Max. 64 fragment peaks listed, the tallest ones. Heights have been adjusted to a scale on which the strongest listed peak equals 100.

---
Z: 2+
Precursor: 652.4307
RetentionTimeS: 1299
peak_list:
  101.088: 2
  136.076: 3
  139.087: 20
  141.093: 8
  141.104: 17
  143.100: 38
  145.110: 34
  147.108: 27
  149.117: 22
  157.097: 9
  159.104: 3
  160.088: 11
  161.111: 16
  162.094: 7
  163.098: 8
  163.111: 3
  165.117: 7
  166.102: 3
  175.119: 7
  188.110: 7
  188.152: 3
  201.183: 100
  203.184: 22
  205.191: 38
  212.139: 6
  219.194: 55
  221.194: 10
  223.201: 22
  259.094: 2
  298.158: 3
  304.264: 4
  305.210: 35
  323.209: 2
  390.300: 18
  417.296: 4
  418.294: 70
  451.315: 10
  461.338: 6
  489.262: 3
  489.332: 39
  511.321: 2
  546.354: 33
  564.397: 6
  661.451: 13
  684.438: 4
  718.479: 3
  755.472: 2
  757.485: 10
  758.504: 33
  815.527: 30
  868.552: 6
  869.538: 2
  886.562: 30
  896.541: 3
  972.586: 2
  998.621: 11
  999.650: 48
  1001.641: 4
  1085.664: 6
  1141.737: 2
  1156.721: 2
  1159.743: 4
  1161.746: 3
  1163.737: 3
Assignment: [iTRAQ8plex]-LAGPPK[iTRAQ8plex]L
How sure: 98%
Competing matches: n/a
Modifications: an iTRAQ 8-plex tag on the N-terminus and an iTRAQ 8-plex tag on K6
Monoisotopic mass: 1302.8485 Da
Error: -1.3 ppm
Matched intensity: 33%
Taxon: Acanthochromis polyacanthus
Observed mass: 1302.847 Da
Annotated peaks: 418.294 -> b1, 489.332 -> b2, 305.210 -> whole tag, 758.504 -> y4, 546.354 -> b3, 815.527 -> y5, 886.562 -> y6, 390.300 -> a1, 661.451 -> y3, 461.338 -> a2, 564.397 -> y2, 869.538 -> y6-NH3

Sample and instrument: Species of origin: Acanthochromis polyacanthus. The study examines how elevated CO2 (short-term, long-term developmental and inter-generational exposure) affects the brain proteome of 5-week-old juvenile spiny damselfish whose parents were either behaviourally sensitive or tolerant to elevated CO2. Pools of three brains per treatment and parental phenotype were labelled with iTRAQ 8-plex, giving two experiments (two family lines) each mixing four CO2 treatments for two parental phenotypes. Sample conditions: material: whole brain; time: juvenile, 5 weeks old; extract: protein, tryptic peptides, SCX fractionated; mixed channels: control and elevated CO2 (short-term, long-term, inter-generational) for sensitive and tolerant parental phenotypes. The peptides come from proteins digested with trypsin. Measured on Q Exactive HF.